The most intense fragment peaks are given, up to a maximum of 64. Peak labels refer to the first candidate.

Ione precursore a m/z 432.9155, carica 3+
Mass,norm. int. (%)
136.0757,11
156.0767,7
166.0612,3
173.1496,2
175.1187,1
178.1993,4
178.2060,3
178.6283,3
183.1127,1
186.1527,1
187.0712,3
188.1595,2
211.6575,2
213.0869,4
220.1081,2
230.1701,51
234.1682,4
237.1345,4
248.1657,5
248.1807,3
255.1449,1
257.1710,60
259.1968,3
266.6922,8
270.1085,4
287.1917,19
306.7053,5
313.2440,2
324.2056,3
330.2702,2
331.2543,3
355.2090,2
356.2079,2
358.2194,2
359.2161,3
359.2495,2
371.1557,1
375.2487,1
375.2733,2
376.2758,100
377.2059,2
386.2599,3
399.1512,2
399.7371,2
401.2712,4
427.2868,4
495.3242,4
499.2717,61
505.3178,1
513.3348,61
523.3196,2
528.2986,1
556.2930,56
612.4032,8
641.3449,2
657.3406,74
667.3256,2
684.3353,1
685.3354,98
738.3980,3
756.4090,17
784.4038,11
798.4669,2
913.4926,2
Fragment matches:
m/z 376.28: y1
m/z 513.33: y2
m/z 257.17: y2^2+
m/z 612.40: y3
m/z 306.71: y3^2+
m/z 798.47: y5
m/z 399.74: y5^2+
m/z 913.49: y6
m/z 287.19: b1
m/z 499.27: b3
m/z 556.29: b4
m/z 685.34: b5
m/z 784.40: b6
m/z 359.25: y1-NH3
m/z 495.32: y2-H2O
m/z 667.33: b5-H2O
m/z 259.20: a1
m/z 528.30: a4
m/z 657.34: a5
m/z 756.41: a6
m/z 187.07: int GE
m/z 213.09: int PD
m/z 237.13: int VH
m/z 270.11: int PDG
m/z 399.15: int PDGE
m/z 230.17: tag ion
Likeliest peptide: [+229.1629]-GPDGEVHK[+229.1629]
Confidence in the match: 0.99
Alternative assignments: none
Cleavages seen: 7 of 7
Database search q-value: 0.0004
Protein: Interferon regulatory factor 3 (Irf3, P70671)

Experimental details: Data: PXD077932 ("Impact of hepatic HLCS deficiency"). organism=Mus musculus. Protein digestion was performed with trypsin. The instrument was Orbitrap Fusion Lumos, and the fragmentation method was HCD.